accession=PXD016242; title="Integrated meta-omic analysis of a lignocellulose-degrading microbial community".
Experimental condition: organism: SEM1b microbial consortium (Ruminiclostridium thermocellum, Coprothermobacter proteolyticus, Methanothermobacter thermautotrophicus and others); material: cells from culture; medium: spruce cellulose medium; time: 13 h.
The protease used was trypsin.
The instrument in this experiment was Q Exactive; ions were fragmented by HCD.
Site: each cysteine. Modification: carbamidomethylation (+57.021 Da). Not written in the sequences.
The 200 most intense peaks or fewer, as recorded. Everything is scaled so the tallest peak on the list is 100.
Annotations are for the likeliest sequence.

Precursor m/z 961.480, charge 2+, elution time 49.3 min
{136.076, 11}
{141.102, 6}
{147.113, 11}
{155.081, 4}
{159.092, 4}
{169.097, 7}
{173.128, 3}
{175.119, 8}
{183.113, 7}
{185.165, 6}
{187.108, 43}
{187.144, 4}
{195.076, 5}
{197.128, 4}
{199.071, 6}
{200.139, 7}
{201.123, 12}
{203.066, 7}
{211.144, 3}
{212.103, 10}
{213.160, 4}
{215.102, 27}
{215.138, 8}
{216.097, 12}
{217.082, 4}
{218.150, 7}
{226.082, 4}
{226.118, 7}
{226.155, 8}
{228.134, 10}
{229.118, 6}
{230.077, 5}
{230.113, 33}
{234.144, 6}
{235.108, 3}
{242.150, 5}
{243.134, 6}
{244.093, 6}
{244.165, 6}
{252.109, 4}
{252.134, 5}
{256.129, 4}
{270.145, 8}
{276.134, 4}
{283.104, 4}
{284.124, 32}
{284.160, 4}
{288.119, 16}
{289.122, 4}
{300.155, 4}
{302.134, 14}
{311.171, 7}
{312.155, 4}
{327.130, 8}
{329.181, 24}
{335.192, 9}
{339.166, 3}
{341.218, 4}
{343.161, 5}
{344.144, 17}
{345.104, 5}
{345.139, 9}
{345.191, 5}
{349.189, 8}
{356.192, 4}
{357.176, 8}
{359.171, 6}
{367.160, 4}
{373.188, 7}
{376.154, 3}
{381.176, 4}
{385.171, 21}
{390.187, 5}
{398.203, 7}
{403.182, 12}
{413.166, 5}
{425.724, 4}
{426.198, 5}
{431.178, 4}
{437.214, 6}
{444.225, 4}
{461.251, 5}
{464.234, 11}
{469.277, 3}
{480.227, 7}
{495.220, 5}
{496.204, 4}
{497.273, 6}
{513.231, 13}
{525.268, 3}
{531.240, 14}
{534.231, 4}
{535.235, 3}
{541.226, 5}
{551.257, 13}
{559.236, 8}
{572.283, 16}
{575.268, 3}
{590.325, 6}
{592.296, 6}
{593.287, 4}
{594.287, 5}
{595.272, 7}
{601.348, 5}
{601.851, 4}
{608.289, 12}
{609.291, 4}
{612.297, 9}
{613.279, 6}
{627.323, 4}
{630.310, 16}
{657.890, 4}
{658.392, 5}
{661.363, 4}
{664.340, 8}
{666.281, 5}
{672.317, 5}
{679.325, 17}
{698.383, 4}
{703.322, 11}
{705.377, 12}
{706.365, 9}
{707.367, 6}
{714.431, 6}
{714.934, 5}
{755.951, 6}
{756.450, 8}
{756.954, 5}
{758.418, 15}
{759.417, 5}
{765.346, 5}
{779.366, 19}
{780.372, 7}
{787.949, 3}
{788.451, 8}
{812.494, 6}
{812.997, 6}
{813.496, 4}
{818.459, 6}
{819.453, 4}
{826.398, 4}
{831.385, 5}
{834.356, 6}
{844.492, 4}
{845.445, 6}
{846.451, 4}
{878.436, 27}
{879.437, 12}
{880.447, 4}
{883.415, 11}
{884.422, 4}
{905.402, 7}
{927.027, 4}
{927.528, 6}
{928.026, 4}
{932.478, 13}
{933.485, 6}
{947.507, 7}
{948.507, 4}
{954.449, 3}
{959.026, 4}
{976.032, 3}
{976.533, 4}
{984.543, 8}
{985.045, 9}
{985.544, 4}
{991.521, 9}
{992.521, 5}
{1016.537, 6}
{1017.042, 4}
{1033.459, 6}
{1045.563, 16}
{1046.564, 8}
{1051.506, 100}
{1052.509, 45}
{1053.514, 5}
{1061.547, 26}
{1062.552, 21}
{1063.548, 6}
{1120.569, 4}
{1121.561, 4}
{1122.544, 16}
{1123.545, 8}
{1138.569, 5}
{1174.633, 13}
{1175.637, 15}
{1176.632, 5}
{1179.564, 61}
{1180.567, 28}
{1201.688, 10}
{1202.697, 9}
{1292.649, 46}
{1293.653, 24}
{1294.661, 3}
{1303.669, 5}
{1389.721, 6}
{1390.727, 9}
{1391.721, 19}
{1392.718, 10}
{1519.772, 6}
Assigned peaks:
y1 +K 147.113
y2 +A 218.150
y3 +M 349.189
y4 +M 480.227
y5 +Q 608.289
y6 +A 679.325
y7 +F 826.398
y8 +G 883.415
y9 +A 954.449
y10 +P 1051.506
y11 +A 1122.544
y12 +G 1179.564
y13 +L 1292.649
y14 +V 1391.721
y15 +Q 1519.772
b2 +DS 203.066
b3 +V 302.134
b4 +T 403.182
b5 +Q 531.240
b6 +V 630.310
y2-H2O 200.139
y2-NH3 201.123
b3-H2O 284.124
b4-H2O 385.171
b5-H2O 513.231
b6-H2O 612.297
b6-NH3 613.279
internal GAP 226.118
internal LGA 242.150
internal AGF 276.134
internal VTQ-H2O 311.171
internal VTQ 329.181
internal QVL 341.218
internal PAGF 373.188
internal PAGFA 444.225
internal PAGFAQ 572.283
y5 13C 609.291
y8 13C 884.422
y10 13C 1052.509
y10 13C2 1053.514
y11 13C 1123.545
y12 13C 1180.567
y13 13C 1293.653
y13 13C2 1294.661
y14 13C 1392.718
Shortlist:
- DSVTQVLGAPAGFAQMMAK, secure, 99%
Modified residues: none; Molecular formula: C83H136N22O26S2; Monoisotopic mass: 1920.9438 Da; Share of listed intensity explained: 39%; Cleavages seen: 17 of 18; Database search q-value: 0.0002; Protein: 5,10-methenyltetrahydromethanopterin hydrogenase (hmd, Q50758); Taxon: Methanothermobacter thermautotrophicus; Order taken from the database: D1-S2